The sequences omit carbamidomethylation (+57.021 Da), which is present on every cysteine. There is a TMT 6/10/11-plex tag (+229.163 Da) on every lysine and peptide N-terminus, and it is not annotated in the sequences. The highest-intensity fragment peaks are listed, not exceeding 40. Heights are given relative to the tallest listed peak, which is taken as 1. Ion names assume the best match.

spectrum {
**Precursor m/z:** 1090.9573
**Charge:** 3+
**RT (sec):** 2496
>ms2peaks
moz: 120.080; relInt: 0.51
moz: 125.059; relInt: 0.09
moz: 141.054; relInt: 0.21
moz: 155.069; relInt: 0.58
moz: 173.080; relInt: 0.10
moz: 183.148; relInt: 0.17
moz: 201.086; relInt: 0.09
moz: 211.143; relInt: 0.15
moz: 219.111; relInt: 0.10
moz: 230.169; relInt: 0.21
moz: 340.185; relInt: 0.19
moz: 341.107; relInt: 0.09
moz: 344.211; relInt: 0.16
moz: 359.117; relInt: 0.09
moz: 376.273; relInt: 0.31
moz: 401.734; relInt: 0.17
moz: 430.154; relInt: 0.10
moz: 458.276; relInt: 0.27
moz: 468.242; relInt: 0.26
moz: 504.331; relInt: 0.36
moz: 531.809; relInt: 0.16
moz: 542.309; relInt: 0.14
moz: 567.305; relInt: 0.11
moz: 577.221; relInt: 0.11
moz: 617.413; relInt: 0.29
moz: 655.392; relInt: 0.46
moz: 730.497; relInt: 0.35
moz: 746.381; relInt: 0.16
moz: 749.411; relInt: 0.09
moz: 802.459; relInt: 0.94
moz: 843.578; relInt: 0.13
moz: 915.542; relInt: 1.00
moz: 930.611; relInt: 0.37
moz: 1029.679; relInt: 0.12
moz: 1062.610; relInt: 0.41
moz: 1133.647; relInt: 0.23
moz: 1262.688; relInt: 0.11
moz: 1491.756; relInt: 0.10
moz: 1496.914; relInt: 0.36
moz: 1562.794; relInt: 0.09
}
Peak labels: 376.273: y1 +K | 504.331: y2 +Q | 617.413: y3 +I | 730.497: y4 +L | 843.578: y5 +I | 930.611: y6 +S | 1029.679: y7 +V | 1496.914: y11 | 344.211: b1 +N | 542.309: b3 +PT | 655.392: b4 +L | 802.459: b5 +F | 915.542: b6 +I | 1062.610: b7 +F | 1133.647: b8 +A | 1262.688: b9 +E | 1491.756: b11 +ND | 1562.794: b12 +A | 183.148: internal IP-CO | 201.086: internal AE | 211.143: internal IP | 219.111: internal FA | 340.185: internal PLE | 341.107: internal END-H2O | 359.117: internal END | 430.154: internal AEND | 468.242: internal PLEQ | 120.080: imm. F | 230.169: cleaved tag
Peptide: NPTLFIFAENDAVIPLEQVSILIQK, 0.99
Cleavages seen: 18 of 24
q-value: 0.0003
Observed mass: 3269.850 Da

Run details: They suggest casein labelled with tandem mass tags (TMT) and measured in four runs, possibly as a method or standard test. The protease here was trypsin. Fragmentation used: HCD.